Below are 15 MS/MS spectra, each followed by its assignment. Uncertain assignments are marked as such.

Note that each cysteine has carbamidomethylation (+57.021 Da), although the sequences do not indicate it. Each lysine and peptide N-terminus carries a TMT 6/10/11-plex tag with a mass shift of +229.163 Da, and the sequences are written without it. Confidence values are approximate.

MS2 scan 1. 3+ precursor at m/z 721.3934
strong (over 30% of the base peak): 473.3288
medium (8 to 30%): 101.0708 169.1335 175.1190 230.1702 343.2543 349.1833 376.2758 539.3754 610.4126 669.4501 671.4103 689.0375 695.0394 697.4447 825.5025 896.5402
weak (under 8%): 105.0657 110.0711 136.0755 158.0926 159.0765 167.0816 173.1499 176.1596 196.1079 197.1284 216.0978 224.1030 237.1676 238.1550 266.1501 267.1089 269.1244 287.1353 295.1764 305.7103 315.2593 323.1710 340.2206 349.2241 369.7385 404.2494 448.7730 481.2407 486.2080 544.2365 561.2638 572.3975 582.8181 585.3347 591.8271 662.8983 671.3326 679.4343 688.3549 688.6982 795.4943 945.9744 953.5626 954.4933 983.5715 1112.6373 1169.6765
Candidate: LPVASQASQGTGS(+79.97)PVPK (98%)
Precursor mass error: +1.6 ppm
Share of listed intensity explained: 64%
Bonds covered: 11 of 16
Taxon: Rattus norvegicus
Order not shown by the fragments: P2-V3, Q9-S13
Matched peaks: 101.0708 Imm-Q; 159.0765 internal AS; 169.1335 internal PV-CO; 197.1284 internal PV; 216.0978 internal SQ; 230.1702 intact tag; 237.1676 y2^2; 269.1244 internal ASQ-H2O; 287.1353 internal ASQ; 315.2593 a1; 343.2543 b1; 369.7385 y5-H3PO4^2; 376.2758 y1; 448.7730 y7-H3PO4^2; 473.3288 y2; 539.3754 b3; 572.3975 y3; 610.4126 b4; 669.4501 y4; 679.4343 b5-H2O; 697.4447 b5; 795.4943 y6-H3PO4; 825.5025 b6; 896.5402 b7; 953.5626 y8-H3PO4; 983.5715 b8

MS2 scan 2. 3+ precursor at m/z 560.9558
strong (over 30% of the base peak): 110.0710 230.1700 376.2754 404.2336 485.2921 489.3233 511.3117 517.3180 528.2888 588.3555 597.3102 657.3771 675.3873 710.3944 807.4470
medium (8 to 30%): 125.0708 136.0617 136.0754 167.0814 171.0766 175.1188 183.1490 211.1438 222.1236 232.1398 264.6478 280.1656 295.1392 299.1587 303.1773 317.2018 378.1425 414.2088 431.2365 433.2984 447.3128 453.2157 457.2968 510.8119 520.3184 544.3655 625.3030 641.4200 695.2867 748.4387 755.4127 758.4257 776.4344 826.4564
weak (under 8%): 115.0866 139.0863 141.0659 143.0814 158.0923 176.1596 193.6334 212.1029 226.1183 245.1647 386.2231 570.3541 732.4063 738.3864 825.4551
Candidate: SSIASTPLS(+79.97)PQAGR (99%)
Precursor mass error: +0.5 ppm
Share of listed intensity explained: 68%
Bonds covered: 12 of 13
Taxon: Rattus norvegicus
Order not shown by the fragments: P7-L8
Matched peaks: 158.0923 y1-NH3; 175.1188 y1; 183.1490 internal PL-CO; 211.1438 internal PL; 226.1183 internal PQ; 230.1700 intact tag; 232.1398 y2; 264.6478 y5^2; 299.1587 y6-H3PO4^2; 303.1773 y3; 317.2018 b1; 378.1425 internal PLS(+79.97); 386.2231 b2-H2O; 404.2336 b2; 414.2088 y4-NH3; 431.2365 y4; 453.2157 y8^2; 489.3233 a3; 517.3180 b3; 528.2888 y5; 588.3555 b4; 597.3102 y6-H3PO4; 657.3771 b5-H2O; 675.3873 b5; 695.2867 y6; 710.3944 y7-H3PO4; 748.4387 a6; 758.4257 b6-H2O; 776.4344 b6; 807.4470 y8-H3PO4

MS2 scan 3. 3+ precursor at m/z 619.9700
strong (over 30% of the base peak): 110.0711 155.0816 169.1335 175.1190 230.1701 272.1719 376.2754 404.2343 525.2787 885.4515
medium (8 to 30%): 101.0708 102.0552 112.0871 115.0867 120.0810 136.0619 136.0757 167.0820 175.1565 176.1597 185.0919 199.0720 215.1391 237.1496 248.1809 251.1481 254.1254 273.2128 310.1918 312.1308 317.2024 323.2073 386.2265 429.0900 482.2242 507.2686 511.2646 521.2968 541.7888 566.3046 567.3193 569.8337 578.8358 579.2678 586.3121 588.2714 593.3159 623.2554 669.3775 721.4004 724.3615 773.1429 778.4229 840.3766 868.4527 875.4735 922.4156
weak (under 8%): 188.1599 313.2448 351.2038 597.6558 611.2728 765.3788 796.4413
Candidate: SSPPATDPGPVPSS(+79.97)PR (90%); SSPPATDPGPVPS(+79.97)SPR (10%)
The fragments leave the site open.
Precursor mass error: +0.5 ppm
Share of listed intensity explained: 40%
Bonds covered: 7 of 15
Taxon: Rattus norvegicus
Order not shown by the fragments: P3-A5, T6-D7, P8-V11, P12-S14
Matched peaks for the leading candidate: 112.0871 Imm-R-NH3; 175.1190 y1; 230.1701 intact tag; 272.1719 y2; 312.1308 y5^2; 317.2024 b1; 351.2038 internal PGPV; 386.2265 b2-H2O; 404.2343 b2; 482.2242 internal PPATD; 525.2787 y5-H3PO4; 623.2554 y5; 669.3775 b5; 721.4004 y7-H3PO4; 778.4229 y8-H3PO4; 875.4735 y9-H3PO4; 885.4515 b7

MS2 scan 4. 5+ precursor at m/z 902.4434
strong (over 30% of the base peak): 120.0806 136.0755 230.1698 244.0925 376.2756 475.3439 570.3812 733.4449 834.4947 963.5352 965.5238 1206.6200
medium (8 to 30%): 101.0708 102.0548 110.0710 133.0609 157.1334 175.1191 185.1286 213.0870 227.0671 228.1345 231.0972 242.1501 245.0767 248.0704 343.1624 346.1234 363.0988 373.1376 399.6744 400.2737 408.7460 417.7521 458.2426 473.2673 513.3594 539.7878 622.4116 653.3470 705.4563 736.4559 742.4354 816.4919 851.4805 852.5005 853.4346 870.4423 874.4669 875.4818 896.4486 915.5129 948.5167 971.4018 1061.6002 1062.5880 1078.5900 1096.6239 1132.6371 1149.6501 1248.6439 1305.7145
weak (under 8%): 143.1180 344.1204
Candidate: GILGYTEDQVVSCDFNSNSHSSTFDAGAGIALNDNFVK (90%)
Precursor mass error: +3.6 ppm
Share of listed intensity explained: 74%
Bonds covered: 14 of 37
Order not shown by the fragments: G1-I2, D8-Q9, V10-I30, A31-L32
Matched peaks: 101.0708 Imm-Q; 102.0548 Imm-E; 110.0710 Imm-H; 120.0806 Imm-F; 136.0755 Imm-Y; 157.1334 internal IA-CO; 185.1286 internal IA; 213.0870 internal TE-H2O; 227.0671 internal ED-H2O; 228.1345 internal QV; 230.1698 intact tag; 231.0972 internal TE; 242.1501 internal AGI; 244.0925 internal DQ; 245.0767 internal ED; 248.0704 internal SC; 343.1624 internal DQV; 344.1204 internal NDN; 346.1234 internal TED; 363.0988 internal SCD; 373.1376 internal EDQ; 376.2756 y1; 400.2737 b2; 475.3439 y2; 513.3594 b3; 570.3812 b4; 622.4116 y3; 733.4449 b5; 736.4559 y4; 834.4947 b6; 851.4805 y5; 963.5352 b7; 965.5238 y6; 1149.6501 y8; 1206.6200 b9

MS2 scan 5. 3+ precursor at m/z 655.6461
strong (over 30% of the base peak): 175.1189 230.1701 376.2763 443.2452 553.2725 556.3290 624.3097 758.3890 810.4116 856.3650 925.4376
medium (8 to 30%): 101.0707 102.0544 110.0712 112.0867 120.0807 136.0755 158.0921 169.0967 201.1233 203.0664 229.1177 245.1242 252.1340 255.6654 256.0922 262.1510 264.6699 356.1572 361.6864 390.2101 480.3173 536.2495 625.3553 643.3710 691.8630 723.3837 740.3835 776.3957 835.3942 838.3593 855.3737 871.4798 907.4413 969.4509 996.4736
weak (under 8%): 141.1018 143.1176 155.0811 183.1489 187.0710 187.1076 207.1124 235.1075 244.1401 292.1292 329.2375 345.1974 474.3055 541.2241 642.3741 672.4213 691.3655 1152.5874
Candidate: GSS(+79.97)ISDLADSVAYQSR (55%); GS(+79.97)SISDLADSVAYQSR (40%)
The fragments leave the site open.
Matched peaks for the leading candidate: 101.0707 Imm-Q; 112.0867 Imm-R-NH3; 136.0755 Imm-Y; 158.0921 y1-NH3; 169.0967 internal SV-H2O; 175.1189 y1; 187.0710 internal AD; 187.1076 internal SV; 201.1233 internal IS; 203.0664 internal SD; 207.1124 internal AY-CO; 229.1177 internal DL; 230.1701 intact tag; 235.1075 internal AY; 244.1401 y2-H2O; 245.1242 y2-NH3; 262.1510 y2; 292.1292 internal YQ; 390.2101 y3; 443.2452 b3-H3PO4; 536.2495 y4-NH3; 541.2241 b3; 553.2725 y4; 556.3290 b4-H3PO4; 624.3097 y5; 723.3837 y6; 758.3890 b6-H3PO4; 810.4116 y7; 838.3593 b6-H2O; 856.3650 b6; 871.4798 b7-H3PO4; 925.4376 y8; 969.4509 b7; 996.4736 y9

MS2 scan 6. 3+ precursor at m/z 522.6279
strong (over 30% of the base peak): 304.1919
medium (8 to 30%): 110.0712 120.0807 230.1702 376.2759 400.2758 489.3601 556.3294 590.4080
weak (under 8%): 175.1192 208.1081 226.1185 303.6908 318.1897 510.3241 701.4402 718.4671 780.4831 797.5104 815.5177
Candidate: LGSS(+79.97)PPQTLK (80%); LGS(+79.97)SPPQTLK (15%)
The fragments leave the site open.
Taxon: Rattus norvegicus
Matched peaks for the leading candidate: 230.1702 intact tag; 376.2759 y1; 400.2758 b2; 489.3601 y2; 556.3294 b4-H3PO4; 590.4080 y3; 701.4402 y4-NH3; 718.4671 y4; 797.5104 y5-H2O; 815.5177 y5

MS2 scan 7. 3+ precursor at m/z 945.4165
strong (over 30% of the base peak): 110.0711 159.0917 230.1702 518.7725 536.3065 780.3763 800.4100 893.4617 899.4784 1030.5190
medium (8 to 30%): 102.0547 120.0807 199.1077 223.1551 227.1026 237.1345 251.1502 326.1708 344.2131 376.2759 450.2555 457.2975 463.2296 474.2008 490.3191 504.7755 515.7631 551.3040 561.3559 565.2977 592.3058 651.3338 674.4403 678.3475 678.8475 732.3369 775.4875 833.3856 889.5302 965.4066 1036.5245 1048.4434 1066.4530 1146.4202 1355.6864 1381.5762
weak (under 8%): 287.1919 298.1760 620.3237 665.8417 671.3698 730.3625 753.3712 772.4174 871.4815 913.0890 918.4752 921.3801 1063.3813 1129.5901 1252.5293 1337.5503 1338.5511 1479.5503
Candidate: GYTS(+79.97)DDDTWEPEVHLEDCK (98%)
Precursor mass error: +2.9 ppm
Share of listed intensity explained: 67%
Bonds covered: 12 of 18
Taxon: Rattus norvegicus
Order not shown by the fragments: S4-D7, T8-E10, P11-E12
Matched peaks: 102.0547 Imm-E; 110.0711 Imm-H; 159.0917 Imm-W; 199.1077 internal EP-CO; 223.1551 internal HL-CO; 227.1026 internal EP; 230.1702 intact tag; 237.1345 internal VH; 251.1502 internal HL; 287.1919 b1; 326.1708 y3^2; 376.2759 y1; 450.2555 b2; 463.2296 internal PEVH; 515.7631 y6^2; 536.3065 y2; 551.3040 b3; 565.2977 y7^2; 620.3237 b4-H3PO4; 651.3338 y3; 678.3475 y9^2; 678.8475 y9^2 13C; 780.3763 y4; 893.4617 y5; 965.4066 b7-H3PO4; 1030.5190 y6; 1063.3813 b7; 1066.4530 b8-H3PO4; 1129.5901 y7; 1146.4202 b8-H2O; 1252.5293 b9-H3PO4; 1355.6864 y9; 1381.5762 b10-H3PO4; 1479.5503 b10

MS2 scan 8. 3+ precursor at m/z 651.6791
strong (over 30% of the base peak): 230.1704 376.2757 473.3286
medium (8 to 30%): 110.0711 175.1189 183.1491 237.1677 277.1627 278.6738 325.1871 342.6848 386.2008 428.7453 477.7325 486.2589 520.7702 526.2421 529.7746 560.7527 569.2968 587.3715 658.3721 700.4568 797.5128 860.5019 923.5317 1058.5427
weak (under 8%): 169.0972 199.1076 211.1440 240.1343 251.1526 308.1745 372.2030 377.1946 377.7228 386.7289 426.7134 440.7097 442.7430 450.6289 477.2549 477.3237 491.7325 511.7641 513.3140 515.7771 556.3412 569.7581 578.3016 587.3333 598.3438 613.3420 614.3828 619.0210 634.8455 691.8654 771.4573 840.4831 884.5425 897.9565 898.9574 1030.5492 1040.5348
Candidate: RDNS(+79.97)SLSSPLNPK (95%)
Precursor mass error: +1.1 ppm
Share of listed intensity explained: 58%
Bonds covered: 9 of 12
Taxon: Rattus norvegicus
Order not shown by the fragments: R1-D2, S4-L6
Matched peaks: 183.1491 internal PL-CO; 211.1440 internal PL; 230.1704 intact tag; 237.1677 y2^2; 251.1526 b2^2; 308.1745 b3^2; 325.1871 internal PLN; 342.6848 b4-H3PO4^2; 376.2757 y1; 386.2008 b5-H3PO4^2; 442.7430 b6-H3PO4^2; 473.3286 y2; 486.2589 b7-H3PO4^2; 491.7325 b6^2; 526.2421 b7-H2O^2; 529.7746 b8-H3PO4^2; 569.7581 b8-H2O^2; 578.3016 b9-H3PO4^2; 587.3715 y3; 619.0210 p-H3PO4^3; 634.8455 b10-H3PO4^2; 691.8654 b11-H3PO4^2; 700.4568 y4; 797.5128 y5; 884.5425 y6; 1058.5427 b8-H3PO4

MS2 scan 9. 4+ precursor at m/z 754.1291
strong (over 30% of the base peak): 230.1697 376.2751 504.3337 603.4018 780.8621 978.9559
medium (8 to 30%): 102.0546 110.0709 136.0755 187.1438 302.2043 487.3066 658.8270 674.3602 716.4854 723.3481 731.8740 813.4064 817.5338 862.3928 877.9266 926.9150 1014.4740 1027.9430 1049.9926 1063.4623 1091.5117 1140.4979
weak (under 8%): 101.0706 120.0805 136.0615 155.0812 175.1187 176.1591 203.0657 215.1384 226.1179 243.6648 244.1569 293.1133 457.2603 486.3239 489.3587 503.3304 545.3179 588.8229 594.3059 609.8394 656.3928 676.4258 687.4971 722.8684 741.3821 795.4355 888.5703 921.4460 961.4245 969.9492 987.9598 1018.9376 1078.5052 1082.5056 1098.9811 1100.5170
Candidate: T(+79.97)GSTSSKEEDYESDAATIVQK (45%); TGS(+79.97)TSSKEEDYESDAATIVQK (35%); TGSTS(+79.97)SKEEDYESDAATIVQK (10%); TGST(+79.97)SSKEEDYESDAATIVQK (5%)
The fragments leave the site open.
Matched peaks for the leading candidate: 101.0706 Imm-Q; 102.0546 Imm-E; 136.0755 Imm-Y; 187.1438 internal TI-CO; 203.0657 internal SD; 215.1384 internal TI; 230.1697 intact tag; 244.1569 y2-NH3^2; 293.1133 internal YE; 302.2043 y3^2; 376.2751 y1; 457.2603 b3-H3PO4; 486.3239 y2-H2O; 487.3066 y2-NH3; 504.3337 y2; 545.3179 b7-H3PO4^2; 594.3059 b7^2; 603.4018 y3; 609.8394 b8-H3PO4^2; 658.8270 b8^2; 674.3602 b9-H3PO4^2; 716.4854 y4; 723.3481 b9^2; 731.8740 b10-H3PO4^2; 780.8621 b10^2; 813.4064 b11-H3PO4^2; 817.5338 y5; 862.3928 b11^2; 877.9266 b12-H3PO4^2; 888.5703 y6; 921.4460 b13-H3PO4^2; 926.9150 b12^2; 961.4245 b13-H2O^2; 978.9559 b14-H3PO4^2; 1014.4740 b15-H3PO4^2; 1018.9376 b14-H2O^2; 1027.9430 b14^2; 1049.9926 b16-H3PO4^2; 1063.4623 b15^2; 1098.9811 b16^2; 1100.5170 b17-H3PO4^2; 1140.4979 b17-H2O^2

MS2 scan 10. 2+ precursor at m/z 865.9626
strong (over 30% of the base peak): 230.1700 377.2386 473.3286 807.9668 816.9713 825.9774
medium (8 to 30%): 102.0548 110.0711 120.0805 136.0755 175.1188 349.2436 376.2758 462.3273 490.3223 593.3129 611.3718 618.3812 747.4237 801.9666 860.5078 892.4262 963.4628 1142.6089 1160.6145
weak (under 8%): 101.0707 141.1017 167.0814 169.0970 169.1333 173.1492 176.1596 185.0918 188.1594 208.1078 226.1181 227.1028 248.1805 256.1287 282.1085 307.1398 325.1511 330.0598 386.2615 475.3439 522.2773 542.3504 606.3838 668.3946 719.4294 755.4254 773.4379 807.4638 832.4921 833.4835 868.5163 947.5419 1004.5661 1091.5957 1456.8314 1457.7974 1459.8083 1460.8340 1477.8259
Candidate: FIQELSGSS(+79.97)PK (98%)
Precursor mass error: +2.8 ppm
Share of listed intensity explained: 57%
Bonds covered: 10 of 10
Taxon: Rattus norvegicus
Order not shown by the fragments: none
Matched peaks: 101.0707 Imm-Q; 102.0548 Imm-E; 120.0805 Imm-F; 230.1700 intact tag; 349.2436 a1; 376.2758 y1; 377.2386 b1; 462.3273 a2; 473.3286 y2; 490.3223 b2; 542.3504 y3-H3PO4; 618.3812 b3; 719.4294 a4; 747.4237 b4; 773.4379 y6-H3PO4; 816.9713 p-H3PO4^2; 860.5078 b5; 947.5419 b6; 1004.5661 b7; 1091.5957 b8; 1160.6145 b9-H3PO4

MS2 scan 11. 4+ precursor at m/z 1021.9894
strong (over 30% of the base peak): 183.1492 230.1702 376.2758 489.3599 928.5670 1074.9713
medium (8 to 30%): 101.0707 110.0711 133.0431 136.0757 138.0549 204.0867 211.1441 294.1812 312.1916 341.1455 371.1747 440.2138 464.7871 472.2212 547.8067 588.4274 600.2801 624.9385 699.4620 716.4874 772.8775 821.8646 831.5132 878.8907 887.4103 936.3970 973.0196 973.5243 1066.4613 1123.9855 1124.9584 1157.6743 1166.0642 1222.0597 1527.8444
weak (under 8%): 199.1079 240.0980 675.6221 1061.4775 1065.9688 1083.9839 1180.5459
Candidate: GIHNFRAS(+79.97)GDYDNDCTNPITPLCTQPDQVIK (90%)
Precursor mass error: +1.5 ppm
Share of listed intensity explained: 80%
Bonds covered: 11 of 30
Taxon: Rattus norvegicus
Order not shown by the fragments: G1-D12, C15-T20, P21-C23, T24-Q25
Matched peaks: 101.0707 Imm-Q; 110.0711 Imm-H; 133.0431 Imm-C(cam); 136.0757 Imm-Y; 183.1492 internal PI-CO; 199.1079 internal TP; 211.1441 internal PI; 230.1702 intact tag; 294.1812 internal PIT-H2O; 312.1916 internal PIT; 341.1455 internal QPD; 371.1747 internal PLC; 376.2758 y1; 440.2138 internal PDQV; 464.7871 y6^2; 472.2212 internal TPLC; 489.3599 y2; 547.8067 b8-H3PO4^2; 588.4274 y3; 600.2801 internal PLCTQ; 699.4620 y4-NH3; 716.4874 y4; 772.8775 b12-H3PO4^2; 821.8646 b12^2; 831.5132 y5; 878.8907 b13^2; 887.4103 b14-H3PO4^2; 928.5670 y6; 936.3970 b14^2; 1074.9713 b17-H3PO4^2; 1157.6743 y8; 1527.8444 y11

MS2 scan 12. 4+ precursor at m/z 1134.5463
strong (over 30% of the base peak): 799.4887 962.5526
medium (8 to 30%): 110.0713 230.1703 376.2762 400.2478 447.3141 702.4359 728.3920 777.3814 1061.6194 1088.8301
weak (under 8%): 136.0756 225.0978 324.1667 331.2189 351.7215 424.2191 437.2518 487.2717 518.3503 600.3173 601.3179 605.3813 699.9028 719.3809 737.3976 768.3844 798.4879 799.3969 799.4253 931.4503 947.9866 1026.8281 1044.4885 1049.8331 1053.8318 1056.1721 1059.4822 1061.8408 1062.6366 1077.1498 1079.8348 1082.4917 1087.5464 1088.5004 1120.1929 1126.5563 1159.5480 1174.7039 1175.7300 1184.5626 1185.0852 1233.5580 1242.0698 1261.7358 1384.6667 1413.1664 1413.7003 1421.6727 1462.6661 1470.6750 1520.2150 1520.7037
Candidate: TSS(+79.97)NASTISGRLS(+79.97)PIMTEQDDLGDGDVHSLVYPPSAAK (30%); TS(+79.97)SNASTISGRLS(+79.97)PIMTEQDDLGDGDVHSLVYPPSAAK (30%); TSSNASTISGRLS(+79.97)PIMT(+79.97)EQDDLGDGDVHSLVYPPSAAK (5%); TSS(+79.97)NAS(+79.97)TISGRLSPIMTEQDDLGDGDVHSLVYPPSAAK (5%); something else (30%)
The fragments leave the site open.
Matched peaks for the leading candidate: 110.0713 Imm-H; 136.0756 Imm-Y; 225.0978 internal HS; 230.1703 intact tag; 324.1667 internal VHS; 331.2189 b1; 351.7215 y5^2; 376.2762 y1; 400.2478 y6^2; 424.2191 internal PPSAA; 437.2518 internal VHSL; 447.3141 y2; 487.2717 b3-H3PO4; 518.3503 y3; 601.3179 b4-H3PO4; 605.3813 y4; 699.9028 y11^2; 702.4359 y5; 777.3814 b13-H3PO4^2; 799.4887 y6; 962.5526 y7; 1061.6194 y8; 1126.5563 y29^3; 1174.7039 y9; 1184.5626 b20-H3PO4^2; 1242.0698 b21-H3PO4^2; 1261.7358 y10; 1470.6750 b26-H3PO4^2

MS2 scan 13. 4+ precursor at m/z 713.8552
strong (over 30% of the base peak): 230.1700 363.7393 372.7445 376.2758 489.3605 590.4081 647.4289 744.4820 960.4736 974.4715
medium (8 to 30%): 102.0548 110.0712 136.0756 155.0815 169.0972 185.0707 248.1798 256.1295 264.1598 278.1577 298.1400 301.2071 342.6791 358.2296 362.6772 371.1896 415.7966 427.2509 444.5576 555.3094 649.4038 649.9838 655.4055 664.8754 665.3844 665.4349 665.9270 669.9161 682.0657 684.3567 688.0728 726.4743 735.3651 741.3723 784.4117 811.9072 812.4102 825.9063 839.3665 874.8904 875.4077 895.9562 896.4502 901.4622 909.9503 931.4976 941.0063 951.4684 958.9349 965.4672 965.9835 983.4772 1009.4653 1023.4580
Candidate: HSGRVSFS(+79.97)S(+79.97)QISWIM(+15.99)PGTIK (30%); HSGRVSFSS(+79.97)QIS(+79.97)WIM(+15.99)PGTIK (25%); HSGRVSFS(+79.97)SQIS(+79.97)WIM(+15.99)PGTIK (15%); something else (30%)
The fragments leave the site open.
Matched peaks for the leading candidate: 110.0712 Imm-H; 230.1700 intact tag; 256.1295 internal PGT; 363.7393 y5-H2O^2; 372.7445 y5^2; 376.2758 y1; 489.3605 y2; 590.4081 y3; 647.4289 y4; 726.4743 y5-H2O; 744.4820 y5; 951.4684 y14-H3PO4^2

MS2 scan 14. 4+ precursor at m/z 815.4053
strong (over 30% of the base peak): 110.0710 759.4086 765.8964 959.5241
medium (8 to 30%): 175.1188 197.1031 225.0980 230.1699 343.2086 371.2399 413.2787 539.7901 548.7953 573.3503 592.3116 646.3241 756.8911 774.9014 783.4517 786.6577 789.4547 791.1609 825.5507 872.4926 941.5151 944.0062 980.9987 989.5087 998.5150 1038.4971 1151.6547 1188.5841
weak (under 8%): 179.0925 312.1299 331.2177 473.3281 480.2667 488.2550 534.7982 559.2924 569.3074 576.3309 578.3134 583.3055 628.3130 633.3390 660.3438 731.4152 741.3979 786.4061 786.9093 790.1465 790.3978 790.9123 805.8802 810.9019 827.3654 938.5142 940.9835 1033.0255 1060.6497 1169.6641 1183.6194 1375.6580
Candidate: EEASLLSHSPGTSNQNQPCS(+79.97)PKPVR (95%)
Precursor mass error: +0.5 ppm
Share of listed intensity explained: 61%
Bonds covered: 11 of 24
Taxon: Rattus norvegicus
Order not shown by the fragments: E1-E2, P10-S20, P21-K22, P23-V24
Matched peaks: 110.0710 Imm-H; 175.1188 y1; 197.1031 internal SH-CO; 225.0980 internal SH; 230.1699 intact tag; 312.1299 internal SHS; 331.2177 a1; 371.2399 y3; 413.2787 y5^2; 488.2550 b2; 539.7901 b8-H2O^2; 548.7953 b8^2; 559.2924 b3; 576.3309 y8-H3PO4^2; 583.3055 b9-H2O^2; 592.3116 b9^2; 628.3130 b4-H2O; 646.3241 b4; 660.3438 b11-H2O^2; 731.4152 a5; 741.3979 b5-H2O; 759.4086 b5; 790.9123 p-H3PO4^4; 791.1609 p-H3PO4^4 13C; 810.9019 p-H2O^4; 825.5507 y5; 872.4926 b6; 940.9835 y15-H3PO4^2; 941.5151 b7-H2O; 959.5241 b7; 989.5087 y16-H3PO4^2; 1033.0255 y17-H3PO4^2; 1038.4971 y16^2; 1151.6547 y8-H3PO4; 1183.6194 b9

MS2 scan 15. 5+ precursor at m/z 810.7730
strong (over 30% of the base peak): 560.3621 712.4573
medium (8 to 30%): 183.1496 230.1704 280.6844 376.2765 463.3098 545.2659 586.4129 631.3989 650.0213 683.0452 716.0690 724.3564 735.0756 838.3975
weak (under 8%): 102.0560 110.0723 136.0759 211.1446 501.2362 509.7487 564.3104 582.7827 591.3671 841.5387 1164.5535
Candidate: YMAENPTAGVVQEEEEDNLEYDS(+79.97)DGNPIAPSK (50%); YMAENPTAGVVQEEEEDNLEY(+79.97)DSDGNPIAPSK (30%); YMAENPT(+79.97)AGVVQEEEEDNLEYDSDGNPIAPSK (5%)
The fragments leave the site open.
Taxon: Rattus norvegicus
Matched peaks for the leading candidate: 102.0560 Imm-E; 136.0759 Imm-Y; 183.1496 internal PI-CO; 211.1446 internal PI; 230.1704 intact tag; 280.6844 y3^2; 376.2765 y1; 463.3098 y2; 560.3621 y3; 631.3989 y4; 724.3564 b4; 838.3975 b5; 841.5387 y6; 1164.5535 b9

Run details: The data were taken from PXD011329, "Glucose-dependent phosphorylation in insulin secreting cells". The sample was obtained from Rattus norvegicus. Enzyme: trypsin. The instrument used was LTQ Orbitrap Elite.